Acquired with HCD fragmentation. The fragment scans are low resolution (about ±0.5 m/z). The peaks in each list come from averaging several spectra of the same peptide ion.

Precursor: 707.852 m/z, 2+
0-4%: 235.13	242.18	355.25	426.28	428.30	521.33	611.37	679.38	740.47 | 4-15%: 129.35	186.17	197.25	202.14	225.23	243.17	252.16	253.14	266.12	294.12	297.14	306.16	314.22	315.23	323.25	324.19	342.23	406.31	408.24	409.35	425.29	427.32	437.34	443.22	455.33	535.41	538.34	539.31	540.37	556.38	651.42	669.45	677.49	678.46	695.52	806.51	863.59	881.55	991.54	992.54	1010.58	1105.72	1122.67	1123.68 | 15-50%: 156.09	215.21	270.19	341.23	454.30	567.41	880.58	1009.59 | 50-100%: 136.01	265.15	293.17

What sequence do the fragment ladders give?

A precursor at m/z 707.852 with charge 2+ means a neutral mass of 1413.689 Da.

y ladder (C-terminus first), start = water + proton (19.018):
y1 156.09: +137.07 = H
y2 270.19: +114.10 = N
y3 341.23: +71.04 = A
y4 454.30: +113.07 = L/I
y5 567.41: +113.11 = L/I
y6 695.52: +128.11 = K/Q
y8 880.58: +185.06 = possibly A + N, or G + K/Q (order not shown)
y9 1009.59: +129.01 = E
y10 1122.67: +113.08 = L/I
Whole peptide (MH+) minus the last y ion: 292.03 = possibly E + Y (order not shown)

b ladder as read from the N-terminus, with a proton (1.007) as the base:
b2 293.17: +292.16 = possibly E + Y (order not shown)
b3 406.31: +113.14 = L/I
b4 535.41: +129.10 = E

These singly charged ions give only part of the sequence: (292.16 Da)LE(185.06 Da)(K/Q)LLANH. L stands for leucine or isoleucine, which have the same mass.

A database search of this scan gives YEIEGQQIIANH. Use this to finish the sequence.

YE weighs 292.106, for the gap of 292.16.
GQ weighs 185.080, for the gap of 185.06.
Calculated mass 1413.689 Da; observed 1413.689 Da.

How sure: 99%
Interpreted peaks: 156.09 (y1); 270.19 (y2); 341.23 (y3); 454.30 (y4); 567.41 (y5); 695.52 (y6); 880.58 (y8); 1009.59 (y9); 1122.67 (y10); 293.17 (b2); 406.31 (b3); 535.41 (b4); 252.16 (y2-H2O); 253.14 (y2-NH3); 323.25 (y3-H2O); 324.19 (y3-NH3); 437.34 (y4-NH3); 677.49 (y6-H2O); 678.46 (y6-NH3); 806.51 (y7-NH3); 863.59 (y8-NH3); 991.54 (y9-H2O); 1105.72 (y10-NH3); 265.15 (a2); 455.33 (y4 M+1); 679.38 (y6-NH3 M+1); 881.55 (y8 M+1); 1010.58 (y9 M+1); 1123.68 (y10 M+1)